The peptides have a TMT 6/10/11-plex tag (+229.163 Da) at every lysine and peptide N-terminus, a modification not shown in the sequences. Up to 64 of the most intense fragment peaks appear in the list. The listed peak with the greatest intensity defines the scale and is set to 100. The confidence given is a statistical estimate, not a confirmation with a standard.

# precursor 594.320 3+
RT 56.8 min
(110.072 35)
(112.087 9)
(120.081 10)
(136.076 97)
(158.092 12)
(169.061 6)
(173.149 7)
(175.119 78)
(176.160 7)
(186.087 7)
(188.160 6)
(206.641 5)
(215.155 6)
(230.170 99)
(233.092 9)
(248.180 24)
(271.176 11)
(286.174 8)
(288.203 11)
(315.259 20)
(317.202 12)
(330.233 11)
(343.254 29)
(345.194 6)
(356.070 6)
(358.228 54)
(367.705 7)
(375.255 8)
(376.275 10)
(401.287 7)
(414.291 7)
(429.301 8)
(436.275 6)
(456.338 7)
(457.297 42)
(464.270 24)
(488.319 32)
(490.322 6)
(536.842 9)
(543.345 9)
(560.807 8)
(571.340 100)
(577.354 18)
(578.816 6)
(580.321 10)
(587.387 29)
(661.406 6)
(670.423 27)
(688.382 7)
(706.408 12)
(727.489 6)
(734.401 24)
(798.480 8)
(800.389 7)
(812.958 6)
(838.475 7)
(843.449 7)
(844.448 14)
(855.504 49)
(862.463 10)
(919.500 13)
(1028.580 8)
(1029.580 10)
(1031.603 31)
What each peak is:
175.119	y1
288.203	y2
401.287	y3
488.319	y4
587.387	y5
358.228	b1
457.297	b2
571.340	b3
734.401	b4
862.463	b5
158.092	y1-NH3
271.176	y2-NH3
670.423	y6-CH4SO
798.480	y7-CH4SO
855.504	y8-CH4SO
844.448	b5-H2O
330.233	a1
429.301	a2
543.345	a3
706.408	a4
186.087	QG internal
112.087	Imm-R-NH3
136.076	Imm-Y
230.170	tag ion
Best candidate: QVNYQGQM[Oxidation]VSLIR
Confidence: high, 99%
Formula: C74[13C]4H130N21[15N]O23S
Theoretical neutral mass: 1779.9504 Da
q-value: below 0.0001
Measured neutral mass: 1779.938 Da

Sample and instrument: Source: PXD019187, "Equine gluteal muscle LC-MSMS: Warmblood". The biological material was derived from Equus caballus. Conditions of this sample: strain: Warmblood; material: gluteus medius muscle; mixed groups: myofibrillar myopathy and control horses in one TMT10 set; extract: RIPA buffer protein extract, tryptic peptides. The digest was prepared with trypsin. Spectra were acquired on Q Exactive HF.